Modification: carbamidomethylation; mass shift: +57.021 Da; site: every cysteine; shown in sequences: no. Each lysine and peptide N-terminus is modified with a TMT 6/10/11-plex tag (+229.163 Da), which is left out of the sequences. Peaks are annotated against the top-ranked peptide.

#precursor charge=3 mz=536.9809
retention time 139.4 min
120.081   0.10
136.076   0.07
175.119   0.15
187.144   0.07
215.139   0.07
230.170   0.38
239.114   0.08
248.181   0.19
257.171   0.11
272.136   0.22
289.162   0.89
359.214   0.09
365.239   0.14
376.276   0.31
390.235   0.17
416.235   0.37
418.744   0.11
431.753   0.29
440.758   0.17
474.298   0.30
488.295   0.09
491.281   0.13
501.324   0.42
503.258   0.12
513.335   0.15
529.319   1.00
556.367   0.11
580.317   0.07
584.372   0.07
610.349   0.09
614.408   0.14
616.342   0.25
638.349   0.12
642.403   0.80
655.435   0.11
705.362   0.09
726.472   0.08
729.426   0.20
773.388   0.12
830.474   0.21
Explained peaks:
y1 +R	175.119
y2 +N	289.162
y4 +VD	503.258
y5 +I	616.342
y6 +L	729.426
y7 +T	830.474
b1 +E	359.214
b2 +G	416.235
b3 +I	529.319
b4 +I	642.403
b5++ +H	390.235
b6++ +T	440.758
y2-NH3	272.136
b6-H2O++	431.753
b7-H2O++	488.295
a3	501.324
a4	614.408
internal-TL-CO	187.144
internal-TL	215.139
internal-HT	239.114
whole tag	230.170
Assignment: EGIIHTLIVDNR
P(correct): 99%
PTMs: only the fixed ones
Precursor mass error: +0.7 ppm
Intensity explained: 72%
Bond coverage: 10 of 11
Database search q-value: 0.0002
Species: Homo sapiens
Observed mass: 1607.921 Da
Residues whose order the peaks leave open: V9-D10

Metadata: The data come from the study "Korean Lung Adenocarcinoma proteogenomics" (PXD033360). The sample was prepared from Homo sapiens. Conditions of this sample: material: lung tissue; clinical group: never-smoker lung adenocarcinoma without EGFR or ALK alteration; extract: tryptic peptides, high-pH reversed-phase fraction, global proteome; fraction: 1. Enzyme: trypsin. MS2 spectra: HCD, acquired on Q Exactive.